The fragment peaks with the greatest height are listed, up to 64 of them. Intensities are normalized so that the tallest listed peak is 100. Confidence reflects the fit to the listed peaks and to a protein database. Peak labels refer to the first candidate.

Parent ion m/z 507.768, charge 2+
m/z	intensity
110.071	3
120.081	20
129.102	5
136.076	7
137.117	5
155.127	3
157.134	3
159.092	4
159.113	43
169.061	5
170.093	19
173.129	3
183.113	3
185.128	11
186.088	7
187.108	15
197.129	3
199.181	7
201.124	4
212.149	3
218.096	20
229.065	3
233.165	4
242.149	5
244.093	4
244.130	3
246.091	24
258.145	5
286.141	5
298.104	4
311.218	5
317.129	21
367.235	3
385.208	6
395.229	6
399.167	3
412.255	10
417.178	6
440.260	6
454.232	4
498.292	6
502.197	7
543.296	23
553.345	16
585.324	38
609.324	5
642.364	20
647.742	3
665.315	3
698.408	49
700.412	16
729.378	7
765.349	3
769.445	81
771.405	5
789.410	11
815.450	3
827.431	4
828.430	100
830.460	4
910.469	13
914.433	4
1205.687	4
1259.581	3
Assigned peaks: 185.128 [y1], 242.149 [y2], 412.255 [y4], 543.296 [y5], 642.364 [y6], 771.405 [y7], 828.430 [y8], 187.108 [b2], 244.130 [b3], 395.229 [y4-NH3], 910.469 [y9-NH3], 454.232 [b5-H2O], 159.113 [a2], 286.141 [int(VGE)], 385.208 [int(VGEV)], 417.178 [int(GEVM)]
Best hit: SVGEVMGIGR[Label:13C(6)15N(4)] 99%
Mods: a heavy SILAC label on R10
Calculated mass: 1013.5203 Da
Matched intensity: 37%
Bond coverage: 7 of 9
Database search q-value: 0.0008
Observed mass: 1013.521 Da

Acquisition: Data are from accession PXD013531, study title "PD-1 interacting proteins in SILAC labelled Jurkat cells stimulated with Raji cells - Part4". Taxon: Homo sapiens. Digestion: trypsin. For these measurements the instrument was Orbitrap Fusion Lumos. Multiply charged fragments may be listed at their singly charged m/z, since the data were charge-deconvoluted.